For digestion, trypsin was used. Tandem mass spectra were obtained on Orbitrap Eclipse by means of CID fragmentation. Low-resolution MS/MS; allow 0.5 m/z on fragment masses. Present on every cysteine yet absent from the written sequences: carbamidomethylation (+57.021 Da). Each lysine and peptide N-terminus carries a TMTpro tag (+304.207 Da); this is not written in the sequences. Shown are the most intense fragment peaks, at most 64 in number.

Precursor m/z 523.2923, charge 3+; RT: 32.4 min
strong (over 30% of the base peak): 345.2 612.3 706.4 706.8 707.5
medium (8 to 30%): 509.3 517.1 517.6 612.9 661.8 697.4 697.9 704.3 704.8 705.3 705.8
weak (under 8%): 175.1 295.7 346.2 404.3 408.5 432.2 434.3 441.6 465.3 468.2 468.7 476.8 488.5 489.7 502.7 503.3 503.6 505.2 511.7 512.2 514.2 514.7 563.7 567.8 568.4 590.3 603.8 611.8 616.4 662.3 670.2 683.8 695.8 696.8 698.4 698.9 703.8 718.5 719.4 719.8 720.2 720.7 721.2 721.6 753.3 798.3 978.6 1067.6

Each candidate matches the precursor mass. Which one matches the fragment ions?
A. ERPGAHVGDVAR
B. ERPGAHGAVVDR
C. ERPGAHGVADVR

Best fit: A
Matched fragment ions of the b and y series: 17 for A, 15 for B and 14 for C.

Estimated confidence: secure, 99%
Identified fragments:
175.1	y1
295.7	b2++
345.2	y3
434.3	b1
476.8	b6++
489.7	y10++
517.1	y5
567.8	y11++
590.3	b2
612.3	b9++
616.4	y6
661.8	b10++
697.4	b11++
753.3	y7
978.6	y10